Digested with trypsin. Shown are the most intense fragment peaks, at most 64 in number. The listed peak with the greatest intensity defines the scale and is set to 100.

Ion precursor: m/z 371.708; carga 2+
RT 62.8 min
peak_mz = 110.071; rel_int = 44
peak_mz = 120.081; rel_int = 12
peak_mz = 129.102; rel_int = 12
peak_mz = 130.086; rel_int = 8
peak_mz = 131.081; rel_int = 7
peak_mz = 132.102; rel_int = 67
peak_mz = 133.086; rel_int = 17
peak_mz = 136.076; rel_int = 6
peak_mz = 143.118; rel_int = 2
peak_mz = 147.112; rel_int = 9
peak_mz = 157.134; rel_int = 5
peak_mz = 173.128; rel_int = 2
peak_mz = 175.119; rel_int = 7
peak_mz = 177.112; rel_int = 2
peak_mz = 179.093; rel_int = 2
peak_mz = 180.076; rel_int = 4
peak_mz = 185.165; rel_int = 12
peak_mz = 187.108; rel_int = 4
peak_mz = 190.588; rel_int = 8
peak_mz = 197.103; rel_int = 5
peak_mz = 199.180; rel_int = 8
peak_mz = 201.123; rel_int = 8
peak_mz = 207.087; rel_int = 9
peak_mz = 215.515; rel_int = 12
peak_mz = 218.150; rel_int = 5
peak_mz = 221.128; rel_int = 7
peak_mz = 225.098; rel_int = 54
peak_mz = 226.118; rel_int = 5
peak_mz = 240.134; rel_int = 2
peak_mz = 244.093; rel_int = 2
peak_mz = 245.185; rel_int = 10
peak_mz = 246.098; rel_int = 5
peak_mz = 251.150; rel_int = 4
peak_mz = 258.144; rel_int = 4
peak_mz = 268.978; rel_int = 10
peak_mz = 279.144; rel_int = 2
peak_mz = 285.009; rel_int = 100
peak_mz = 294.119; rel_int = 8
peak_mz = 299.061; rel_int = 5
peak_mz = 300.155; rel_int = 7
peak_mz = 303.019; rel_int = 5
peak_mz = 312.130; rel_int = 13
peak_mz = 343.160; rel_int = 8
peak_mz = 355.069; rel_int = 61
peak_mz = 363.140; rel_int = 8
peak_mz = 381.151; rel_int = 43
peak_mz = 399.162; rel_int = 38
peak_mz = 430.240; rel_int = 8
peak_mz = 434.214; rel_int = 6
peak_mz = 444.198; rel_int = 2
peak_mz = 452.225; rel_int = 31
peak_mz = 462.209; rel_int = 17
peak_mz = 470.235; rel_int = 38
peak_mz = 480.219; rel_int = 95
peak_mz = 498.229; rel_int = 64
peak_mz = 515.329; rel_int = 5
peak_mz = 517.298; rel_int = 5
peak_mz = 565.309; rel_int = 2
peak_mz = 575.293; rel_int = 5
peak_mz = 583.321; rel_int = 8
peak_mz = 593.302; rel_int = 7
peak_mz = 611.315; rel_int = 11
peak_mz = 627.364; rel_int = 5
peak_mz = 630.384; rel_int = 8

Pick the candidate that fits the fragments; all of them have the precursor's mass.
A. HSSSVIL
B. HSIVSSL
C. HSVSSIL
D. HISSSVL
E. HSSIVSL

A = HSSSVIL. Matched b and y ions per candidate: 7 for A, 3 for B, 5 for C, 3 for D and 4 for E.

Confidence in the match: probable, 95%
Fragment matches: 480.219 [b5-H2O], 132.102 [y1], 498.229 [b5], 225.098 [b2], 110.071 [imm(H)], 381.151 [b4-H2O], 399.162 [b4], 470.235 [a5], 312.130 [b3], 611.315 [b6], 245.185 [y2], 207.087 [b2-H2O], 583.321 [a6], 294.119 [b3-H2O], 593.302 [b6-H2O], 197.103 [a2], 187.108 [int(SV)]